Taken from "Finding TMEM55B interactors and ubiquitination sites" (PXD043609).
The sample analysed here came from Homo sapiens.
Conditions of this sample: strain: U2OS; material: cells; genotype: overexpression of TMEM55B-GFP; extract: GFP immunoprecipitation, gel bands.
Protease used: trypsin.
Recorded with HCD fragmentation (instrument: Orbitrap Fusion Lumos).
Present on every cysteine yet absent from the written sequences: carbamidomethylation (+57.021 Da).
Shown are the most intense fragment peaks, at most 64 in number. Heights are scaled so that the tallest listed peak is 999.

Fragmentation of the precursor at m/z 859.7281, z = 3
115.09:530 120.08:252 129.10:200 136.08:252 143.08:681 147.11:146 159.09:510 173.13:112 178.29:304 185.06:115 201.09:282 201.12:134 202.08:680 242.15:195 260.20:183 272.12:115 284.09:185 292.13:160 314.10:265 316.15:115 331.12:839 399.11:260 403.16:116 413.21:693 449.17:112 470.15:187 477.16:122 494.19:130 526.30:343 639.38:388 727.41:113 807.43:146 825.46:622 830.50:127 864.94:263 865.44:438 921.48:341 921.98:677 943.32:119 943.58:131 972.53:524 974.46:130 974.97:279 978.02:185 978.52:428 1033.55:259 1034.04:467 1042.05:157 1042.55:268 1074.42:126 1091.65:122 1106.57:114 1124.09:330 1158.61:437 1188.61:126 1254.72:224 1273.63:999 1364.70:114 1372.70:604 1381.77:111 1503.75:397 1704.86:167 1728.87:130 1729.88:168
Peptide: AAEGDDAEDSLMVDWFWLIHEK
Confidence: confident
Theoretical neutral mass: 2576.1530 Da | Matched intensity: 47% | Bonds covered: 13 of 21 | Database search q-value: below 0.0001 | Protein: MICAL-like protein 2 (MICALL2, Q8IY33) | Residues: 767-788 | Organism: Homo sapiens | Residues whose order the peaks leave open: G4-A7, E8-L11, H20-E21
Fragment annotation: {"a(2)": 115.09, "immonium F": 120.08, "y(1)-H2O": 129.10, "b(2)": 143.08, "y(1)": 147.11, "immonium W": 159.09, "internal SL-CO": 173.13, "internal AE": 201.09, "internal SL": 201.12, "b(3)": 272.12, "internal DSL": 316.15, "y(3)": 413.21, "y(4)": 526.30, "y(5)": 639.38, "y(6)": 825.46, "b(10)-H2O": 943.32, "y(7)": 972.53, "y(15)(2+)": 974.46, "y(15)(2+)+i": 974.97, "b(11)": 1074.42, "y(8)": 1158.61, "y(9)": 1273.63, "y(10)": 1372.70, "y(11)": 1503.75}